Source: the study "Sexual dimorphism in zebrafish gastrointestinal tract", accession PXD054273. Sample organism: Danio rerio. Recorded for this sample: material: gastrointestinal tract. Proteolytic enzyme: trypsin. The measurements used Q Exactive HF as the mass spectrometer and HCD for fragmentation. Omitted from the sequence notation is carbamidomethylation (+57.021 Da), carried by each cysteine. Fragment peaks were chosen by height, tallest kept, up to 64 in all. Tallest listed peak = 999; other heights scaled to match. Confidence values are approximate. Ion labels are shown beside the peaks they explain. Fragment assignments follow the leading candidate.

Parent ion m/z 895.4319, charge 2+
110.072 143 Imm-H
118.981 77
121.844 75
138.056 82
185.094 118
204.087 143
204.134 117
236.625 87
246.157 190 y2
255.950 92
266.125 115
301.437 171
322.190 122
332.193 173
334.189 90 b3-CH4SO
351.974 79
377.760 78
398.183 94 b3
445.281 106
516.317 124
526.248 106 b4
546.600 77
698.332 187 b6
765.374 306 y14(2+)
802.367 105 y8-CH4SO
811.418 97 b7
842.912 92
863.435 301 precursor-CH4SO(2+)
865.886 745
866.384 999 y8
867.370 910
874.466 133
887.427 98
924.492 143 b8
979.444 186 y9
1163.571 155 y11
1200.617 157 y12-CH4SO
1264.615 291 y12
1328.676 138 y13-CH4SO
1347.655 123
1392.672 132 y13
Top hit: LM[Oxidation]HQTALLGTAM[Oxidation]EDAR
ID confidence: almost certain
Mods: oxidation on M2 and oxidation on M12
Elemental formula: C73H124N22O26S2
Error: -0.3 ppm
Share of listed intensity explained: 49%
Bond coverage: 8 of 15
Organism: Danio rerio
Neutral mass: 1788.849 Da
Residues the ladder does not order: L1-M2, G9-D14, A15-R16